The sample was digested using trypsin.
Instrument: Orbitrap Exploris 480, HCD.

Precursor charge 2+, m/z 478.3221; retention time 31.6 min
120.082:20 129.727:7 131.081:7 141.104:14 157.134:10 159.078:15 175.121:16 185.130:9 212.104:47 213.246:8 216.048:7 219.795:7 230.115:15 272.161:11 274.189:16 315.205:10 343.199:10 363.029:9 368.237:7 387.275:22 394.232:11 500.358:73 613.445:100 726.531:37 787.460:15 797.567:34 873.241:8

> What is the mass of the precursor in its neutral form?
It comes to 954.630 Da, via (m/z − 1.00728) × 2.

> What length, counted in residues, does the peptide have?
A total of 9 residues.

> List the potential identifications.
  ASALLLIVR [0.99]

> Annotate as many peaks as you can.
a2 at 131.081 | internal AL-CO at 157.134 | b2 at 159.078 | y1 at 175.121 | internal AL at 185.130 | b3-H2O at 212.104 | b3 at 230.115 | internal SAL at 272.161 | y2 at 274.189 | a4 at 315.205 | b4 at 343.199 | y3 at 387.275 | y4 at 500.358 | y5 at 613.445 | y6 at 726.531 | y7 at 797.567